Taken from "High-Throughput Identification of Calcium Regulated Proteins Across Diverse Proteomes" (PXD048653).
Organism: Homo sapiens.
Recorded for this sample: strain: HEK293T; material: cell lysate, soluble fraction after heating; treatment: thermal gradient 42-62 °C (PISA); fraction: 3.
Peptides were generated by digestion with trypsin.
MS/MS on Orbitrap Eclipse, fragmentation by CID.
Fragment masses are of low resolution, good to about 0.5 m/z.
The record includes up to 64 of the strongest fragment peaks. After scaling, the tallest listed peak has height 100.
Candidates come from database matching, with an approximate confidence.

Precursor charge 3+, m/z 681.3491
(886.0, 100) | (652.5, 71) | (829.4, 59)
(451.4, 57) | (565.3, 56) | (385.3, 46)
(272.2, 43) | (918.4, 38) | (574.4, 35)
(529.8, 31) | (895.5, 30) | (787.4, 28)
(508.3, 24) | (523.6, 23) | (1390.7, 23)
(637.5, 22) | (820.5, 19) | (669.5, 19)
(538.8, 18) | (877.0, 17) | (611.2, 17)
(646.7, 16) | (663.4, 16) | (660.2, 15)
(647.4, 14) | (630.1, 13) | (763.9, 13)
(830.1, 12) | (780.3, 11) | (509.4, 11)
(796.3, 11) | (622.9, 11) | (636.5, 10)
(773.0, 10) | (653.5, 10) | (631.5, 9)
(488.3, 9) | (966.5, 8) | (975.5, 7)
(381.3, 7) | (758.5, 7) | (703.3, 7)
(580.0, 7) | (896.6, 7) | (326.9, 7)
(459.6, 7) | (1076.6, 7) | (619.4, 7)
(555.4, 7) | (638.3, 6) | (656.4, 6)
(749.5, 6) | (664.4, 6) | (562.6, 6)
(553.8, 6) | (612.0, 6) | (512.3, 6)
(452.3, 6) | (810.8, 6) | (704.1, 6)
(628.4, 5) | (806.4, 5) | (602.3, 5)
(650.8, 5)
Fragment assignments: 272.2: y2 | 326.9: y6^2 | 385.3: y3 | 488.3: b6^2 | 538.8: b7^2 | 553.8: y11-H2O^2 | 565.3: b8-H2O^2 | 574.4: b8^2 | 619.4: y12-H2O^2 | 622.9: b9-H2O^2 | 652.5: y6 | 653.5: y6 isotope | 656.4: b3 | 763.9: b12-H2O^2 | 773.0: b12^2 | 787.4: b4 | 820.5: b13-H2O^2 | 829.4: b13^2 | 877.0: b14-H2O^2 | 886.0: b14^2 | 895.5: y8 | 896.6: y8 isotope | 918.4: b5 | 966.5: y9 | 975.5: b6 | 1076.6: b7 | 1390.7: b10
Matches:
1. [TMTpro]-SYTMMGTADQPGLIPR [0.99]
Elemental formula: C82[13C]7H145N21[15N]2O27S2 | Monoisotopic mass: 2041.0297 Da | Mass error: -2.1 ppm | Backbone bonds with an ion: 10 of 15 | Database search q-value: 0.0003 | Source protein: Kinesin-like protein KIF13B (KIF13B, Q9NQT8) | Species: Homo sapiens | Neutral mass: 2041.025 Da